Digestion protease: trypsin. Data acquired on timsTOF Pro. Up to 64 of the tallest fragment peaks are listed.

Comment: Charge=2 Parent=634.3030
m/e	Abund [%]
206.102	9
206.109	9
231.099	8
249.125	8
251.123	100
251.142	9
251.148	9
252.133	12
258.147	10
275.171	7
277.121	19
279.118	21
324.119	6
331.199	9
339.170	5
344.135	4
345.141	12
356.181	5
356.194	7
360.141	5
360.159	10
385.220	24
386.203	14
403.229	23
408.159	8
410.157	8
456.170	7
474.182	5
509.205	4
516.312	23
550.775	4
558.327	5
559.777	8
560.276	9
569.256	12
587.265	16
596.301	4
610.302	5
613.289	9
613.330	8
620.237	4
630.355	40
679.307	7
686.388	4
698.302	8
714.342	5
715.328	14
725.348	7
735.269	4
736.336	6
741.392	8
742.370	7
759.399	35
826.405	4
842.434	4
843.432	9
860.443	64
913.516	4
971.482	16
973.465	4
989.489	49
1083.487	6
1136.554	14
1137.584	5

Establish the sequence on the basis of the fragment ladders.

A neutral mass of 1266.591 Da follows from the precursor at m/z 634.3030 with charge 2+.

Take water plus a proton (19.018) as the start and read the y series from the C-terminus:
y2 275.171: +256.153 = a gap that may be K + Q (this step gives no order)
y3 403.229: +128.058 = Q
y4 516.312: +113.083 = L/I
y5 630.355: +114.043 = N
y6 759.399: +129.044 = E
y7 860.443: +101.044 = T
y8 989.489: +129.046 = E
y9 1136.554: +147.065 = F
What remains between the final y ion and the whole peptide (MH+)? 131.04 = M

b series (read from the N-terminus; start 1.007, a proton):
b2 279.118: +278.111 = a gap that may be F + M (this step gives no order)
b3 408.159: +129.041 = E
b4 509.205: +101.046 = T

That gives MFETENLQ<256.153>; these steps do not settle the rest. Leu and Ile weigh the same, so both are written L.

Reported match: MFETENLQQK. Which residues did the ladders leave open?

256.153: QK, 256.154 by calculation
Its calculated mass is 1266.591 Da, and the precursor gives 1266.591.

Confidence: 99%
Fragment annotation: 251.123 -> a2; 860.443 -> y7; 989.489 -> y8; 630.355 -> y5; 759.399 -> y6; 385.220 -> y3-H2O; 516.312 -> y4; 403.229 -> y3; 279.118 -> b2; 971.482 -> y8-H2O; 386.203 -> y3-NH3; 1136.554 -> y9; 345.141 -> internal TEN; 258.147 -> y2-NH3; 560.276 -> y9-H2O²⁺ isotope; 613.330 -> y5-NH3; 741.392 -> y6-H2O; 559.777 -> y9-H2O²⁺; 231.099 -> internal ET; 408.159 -> b3; 356.194 -> internal NLQ; 275.171 -> y2; 742.370 -> y6-NH3; 474.182 -> internal ETEN; 360.141 -> internal ETE; 735.269 -> b6-NH3; 620.237 -> b5-H2O; 509.205 -> b4; 842.434 -> y7-H2O